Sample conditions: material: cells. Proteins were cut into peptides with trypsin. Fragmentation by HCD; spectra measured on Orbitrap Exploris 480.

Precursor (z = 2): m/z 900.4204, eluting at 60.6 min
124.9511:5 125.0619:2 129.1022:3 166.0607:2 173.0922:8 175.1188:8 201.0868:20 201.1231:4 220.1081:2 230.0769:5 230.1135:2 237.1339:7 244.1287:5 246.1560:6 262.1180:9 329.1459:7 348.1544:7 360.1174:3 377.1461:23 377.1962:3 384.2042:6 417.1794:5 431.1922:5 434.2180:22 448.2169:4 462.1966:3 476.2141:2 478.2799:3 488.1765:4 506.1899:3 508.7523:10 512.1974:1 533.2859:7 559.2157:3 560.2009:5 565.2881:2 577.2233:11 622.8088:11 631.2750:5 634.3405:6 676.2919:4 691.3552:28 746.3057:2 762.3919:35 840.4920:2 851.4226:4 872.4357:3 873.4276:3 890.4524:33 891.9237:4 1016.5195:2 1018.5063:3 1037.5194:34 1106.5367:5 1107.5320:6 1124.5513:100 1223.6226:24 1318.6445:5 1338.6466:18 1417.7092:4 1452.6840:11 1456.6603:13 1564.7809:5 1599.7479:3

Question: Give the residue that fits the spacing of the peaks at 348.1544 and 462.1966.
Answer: The residue matching the gap of 114.0422 is asparagine (N), residue mass 114.0429.

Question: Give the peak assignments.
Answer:
175.1188,y1
246.1560,y2
377.1962,y3
434.2180,y4
533.2859,y5
691.3552,y7
762.3919,y8
890.4524,y9
1037.5194,y10
1124.5513,y11
1223.6226,y12
1338.6466,y13
1452.6840,y14
1599.7479,y15
201.0868,b2
348.1544,b3
462.1966,b4
577.2233,b5
676.2919,b6
872.4357,y9-H2O
873.4276,y9-NH3
1106.5367,y11-H2O
1107.5320,y11-NH3
559.2157,b5-H2O
560.2009,b5-NH3
746.3057,b7-NH3
173.0922,a2
201.1231,internal TV
230.0769,internal ND
230.1135,internal AGT
262.1180,internal FN
329.1459,internal NDV
377.1461,internal FND
476.2141,internal FNDV
506.1899,internal EFND

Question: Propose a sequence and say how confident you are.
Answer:
#1 AEFNDVSFQAGTVGMAR (0.99)